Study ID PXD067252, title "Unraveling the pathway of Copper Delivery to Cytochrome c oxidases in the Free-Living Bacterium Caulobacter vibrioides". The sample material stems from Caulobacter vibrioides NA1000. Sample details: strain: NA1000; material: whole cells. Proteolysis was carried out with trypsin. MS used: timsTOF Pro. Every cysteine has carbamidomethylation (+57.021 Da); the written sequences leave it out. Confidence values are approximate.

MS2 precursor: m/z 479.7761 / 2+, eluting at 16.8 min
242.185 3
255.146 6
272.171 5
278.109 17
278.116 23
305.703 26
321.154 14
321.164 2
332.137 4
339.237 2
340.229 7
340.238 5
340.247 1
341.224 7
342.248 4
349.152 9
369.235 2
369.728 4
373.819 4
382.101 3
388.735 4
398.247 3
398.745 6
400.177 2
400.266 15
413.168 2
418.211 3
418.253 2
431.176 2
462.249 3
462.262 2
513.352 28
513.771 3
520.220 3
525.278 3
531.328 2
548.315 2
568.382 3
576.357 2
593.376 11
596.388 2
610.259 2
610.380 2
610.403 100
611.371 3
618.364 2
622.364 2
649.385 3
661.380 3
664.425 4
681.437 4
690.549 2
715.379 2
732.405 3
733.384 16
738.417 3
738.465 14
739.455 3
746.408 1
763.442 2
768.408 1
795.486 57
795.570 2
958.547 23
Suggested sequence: YGGAPLKPR, secure
Molecular formula: C44H71N13O11
Calculated mass: 957.5396 Da
Matched intensity: 71%
Backbone bonds with an ion: 7 of 8
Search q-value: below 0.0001
Order not fixed by the main ion series: P8-R9
Annotated peaks:
242.185 3 internal LK
255.146 6 y2-NH3
272.171 5 y2
278.109 17 none
278.116 23 b3
305.703 26 y5^2
321.154 14 a4
321.164 2 none
332.137 4 none
339.237 2 internal PLK
340.229 7 none
340.238 5 none
340.247 1 none
341.224 7 y6^2
342.248 4 none
349.152 9 b4
369.235 2 none
369.728 4 y7^2
373.819 4 none
382.101 3 none
388.735 4 none
398.247 3 y8^2
398.745 6 none
400.177 2 none
400.266 15 y3
413.168 2 none
418.211 3 none
418.253 2 none
431.176 2 none
462.249 3 none
462.262 2 none
513.352 28 y4
513.771 3 none
520.220 3 none
525.278 3 none
531.328 2 none
548.315 2 none
568.382 3 none
576.357 2 none
593.376 11 y5-NH3
596.388 2 none
610.259 2 none
610.380 2 none
610.403 100 y5
611.371 3 none
618.364 2 none
622.364 2 none
649.385 3 none
661.380 3 none
664.425 4 y6-NH3
681.437 4 y6
690.549 2 none
715.379 2 none
732.405 3 none
733.384 16 none
738.417 3 none
738.465 14 y7
739.455 3 none
746.408 1 none
763.442 2 none
768.408 1 none
795.486 57 y8
795.570 2 none
958.547 23 parent